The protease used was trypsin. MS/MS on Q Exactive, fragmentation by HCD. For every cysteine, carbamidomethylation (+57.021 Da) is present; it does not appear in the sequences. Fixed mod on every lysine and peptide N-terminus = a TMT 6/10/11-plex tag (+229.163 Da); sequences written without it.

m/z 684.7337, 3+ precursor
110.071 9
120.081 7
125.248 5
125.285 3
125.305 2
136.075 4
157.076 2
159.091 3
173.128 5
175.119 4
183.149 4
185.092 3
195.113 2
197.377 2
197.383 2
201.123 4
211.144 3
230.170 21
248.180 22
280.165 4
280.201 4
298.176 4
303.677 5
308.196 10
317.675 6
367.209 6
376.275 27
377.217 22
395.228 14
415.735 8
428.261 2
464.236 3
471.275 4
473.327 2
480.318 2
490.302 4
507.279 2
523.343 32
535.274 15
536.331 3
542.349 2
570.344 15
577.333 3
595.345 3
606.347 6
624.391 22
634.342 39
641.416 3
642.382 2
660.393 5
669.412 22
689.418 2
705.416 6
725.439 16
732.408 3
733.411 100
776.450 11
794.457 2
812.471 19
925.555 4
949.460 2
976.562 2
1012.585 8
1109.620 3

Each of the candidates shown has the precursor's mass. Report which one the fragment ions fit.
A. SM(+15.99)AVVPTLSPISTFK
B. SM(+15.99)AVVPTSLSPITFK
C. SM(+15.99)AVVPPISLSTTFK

The answer is C. The counts of b and y ions that match are 8 for A, 8 for B and 12 for C.

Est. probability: 0.99
Assigned peaks:
376.275 y1
523.343 y2
624.391 y3
725.439 y4
812.471 y5
925.555 y6
1012.585 y7
660.393 y10^2
464.236 b2
535.274 b3
634.342 b4
733.411 b5
794.457 y5-H2O
471.275 b3-CH4SO
570.344 b4-CH4SO
669.412 b5-CH4SO
1109.620 b9-H2O
507.279 a3
606.347 a4
705.416 a5
173.128 internal IS-CO
183.149 internal PI-CO
195.113 internal PP
201.123 internal IS
211.144 internal PI
280.165 internal PIS-H2O
298.176 internal PIS
308.196 internal PPI
395.228 internal PPIS
595.345 internal PPISLS
120.081 imm F
230.170 cleaved tag